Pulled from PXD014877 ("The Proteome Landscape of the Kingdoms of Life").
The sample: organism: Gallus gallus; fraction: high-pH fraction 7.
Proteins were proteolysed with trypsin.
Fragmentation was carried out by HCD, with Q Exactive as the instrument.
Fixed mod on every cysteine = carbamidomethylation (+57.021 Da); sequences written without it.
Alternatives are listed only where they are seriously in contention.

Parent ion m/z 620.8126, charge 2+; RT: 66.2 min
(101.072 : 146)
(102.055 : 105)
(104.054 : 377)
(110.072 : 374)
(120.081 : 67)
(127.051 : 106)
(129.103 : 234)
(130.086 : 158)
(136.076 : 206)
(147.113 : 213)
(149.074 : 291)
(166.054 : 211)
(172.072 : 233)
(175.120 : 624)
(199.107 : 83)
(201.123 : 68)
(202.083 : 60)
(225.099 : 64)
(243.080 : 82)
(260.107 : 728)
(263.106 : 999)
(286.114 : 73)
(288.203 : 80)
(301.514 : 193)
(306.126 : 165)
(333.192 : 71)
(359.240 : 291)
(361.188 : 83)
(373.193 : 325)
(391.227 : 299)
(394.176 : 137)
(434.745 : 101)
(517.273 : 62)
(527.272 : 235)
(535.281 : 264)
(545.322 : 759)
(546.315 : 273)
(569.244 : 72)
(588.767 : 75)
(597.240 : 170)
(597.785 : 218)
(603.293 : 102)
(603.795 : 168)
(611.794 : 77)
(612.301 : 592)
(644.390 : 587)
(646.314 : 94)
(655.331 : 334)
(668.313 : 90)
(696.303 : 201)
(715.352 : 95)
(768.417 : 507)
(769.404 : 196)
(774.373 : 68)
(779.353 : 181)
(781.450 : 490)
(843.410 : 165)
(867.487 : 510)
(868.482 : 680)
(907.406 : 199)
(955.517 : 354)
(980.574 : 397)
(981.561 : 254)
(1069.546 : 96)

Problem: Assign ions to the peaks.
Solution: 175.120 y1, 288.203 y2, 359.240 y3, 545.322 y4, 644.390 y5, 781.450 y6, 391.227 y6^2, 868.482 y7, 434.745 y7^2, 955.517 y8, 1069.546 y9, 535.281 y9^2, 172.072 b2, 286.114 b3, 597.240 b6, 696.303 b7, 569.244 a6, 668.313 a7, 612.301 precursor-NH3^2, 110.072 imm H

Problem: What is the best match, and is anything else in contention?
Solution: GNNSSHVWALR 99%

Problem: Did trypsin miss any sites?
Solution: There are none.